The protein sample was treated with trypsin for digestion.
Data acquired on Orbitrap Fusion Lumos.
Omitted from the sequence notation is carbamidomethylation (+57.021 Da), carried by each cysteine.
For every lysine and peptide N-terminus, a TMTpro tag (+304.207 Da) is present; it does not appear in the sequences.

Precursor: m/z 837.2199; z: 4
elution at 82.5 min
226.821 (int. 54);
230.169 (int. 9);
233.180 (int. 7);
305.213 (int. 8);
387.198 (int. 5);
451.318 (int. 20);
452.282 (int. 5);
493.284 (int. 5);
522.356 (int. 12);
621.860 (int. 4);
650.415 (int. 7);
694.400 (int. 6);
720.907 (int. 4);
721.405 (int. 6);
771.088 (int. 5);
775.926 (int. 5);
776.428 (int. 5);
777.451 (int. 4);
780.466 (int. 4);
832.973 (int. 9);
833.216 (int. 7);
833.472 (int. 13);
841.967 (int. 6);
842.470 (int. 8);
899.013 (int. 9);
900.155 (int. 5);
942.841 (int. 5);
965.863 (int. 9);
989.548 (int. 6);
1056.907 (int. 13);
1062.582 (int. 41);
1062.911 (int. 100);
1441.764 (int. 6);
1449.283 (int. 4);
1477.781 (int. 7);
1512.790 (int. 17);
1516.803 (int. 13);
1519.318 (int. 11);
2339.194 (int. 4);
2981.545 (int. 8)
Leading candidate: FGGNEKQALELPRELFEEQAK (strong, 90%)
Monoisotopic mass: 3344.8550 Da
Mass error: -1.4 ppm
Share of listed intensity explained: 19%
Cleavages seen: 8 of 20
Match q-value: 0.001
Marked peaks: 305.21 [intact tag], 451.32 [y1], 452.28 [b1], 522.36 [y2], 650.42 [y3], 720.91 [b8 2+], 721.41 [b8 2+ isotope], 775.93 [y10 2+], 776.43 [y10 2+ isotope], 777.45 [b9 2+], 841.97 [b10 2+], 842.47 [b10 2+ isotope]